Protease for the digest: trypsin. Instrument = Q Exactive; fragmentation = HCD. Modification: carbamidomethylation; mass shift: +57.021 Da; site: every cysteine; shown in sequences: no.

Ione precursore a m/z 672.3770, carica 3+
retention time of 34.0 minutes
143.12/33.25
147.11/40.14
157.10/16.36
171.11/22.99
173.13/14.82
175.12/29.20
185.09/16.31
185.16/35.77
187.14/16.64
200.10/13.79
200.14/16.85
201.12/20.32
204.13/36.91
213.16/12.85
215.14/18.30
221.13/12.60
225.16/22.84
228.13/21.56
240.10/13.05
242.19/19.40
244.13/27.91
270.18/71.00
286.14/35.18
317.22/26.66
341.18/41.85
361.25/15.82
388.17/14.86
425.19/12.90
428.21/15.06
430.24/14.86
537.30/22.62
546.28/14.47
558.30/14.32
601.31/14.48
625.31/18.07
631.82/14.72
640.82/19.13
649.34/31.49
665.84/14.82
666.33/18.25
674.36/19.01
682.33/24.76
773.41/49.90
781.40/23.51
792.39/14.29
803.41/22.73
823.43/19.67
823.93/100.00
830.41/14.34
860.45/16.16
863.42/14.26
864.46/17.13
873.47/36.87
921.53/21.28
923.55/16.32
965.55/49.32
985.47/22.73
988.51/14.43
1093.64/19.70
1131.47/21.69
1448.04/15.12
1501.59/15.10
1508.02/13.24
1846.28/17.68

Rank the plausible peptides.
VGIVTGGGSGHKPAFIGYIGK
Reliability: secure
Not ruled out: none in contention

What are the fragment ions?
  147.11 y1
  157.10 b2
  204.13 y2
  242.19 a3
  270.18 b3
  317.22 y3
  537.30 y5
  601.31 b14-NH3^2+
  674.36 b15-H2O^2+
  773.41 y16^2+
  823.93 y17^2+
  864.46 y18-H2O^2+
  873.47 y18^2+
  965.55 y9
  1093.64 y10

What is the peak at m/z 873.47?
The peak at m/z 873.47 is assigned to y18^2+, which represents the last 18 residues (VTGGGSGHKPAFIGYIGK), charge 2+.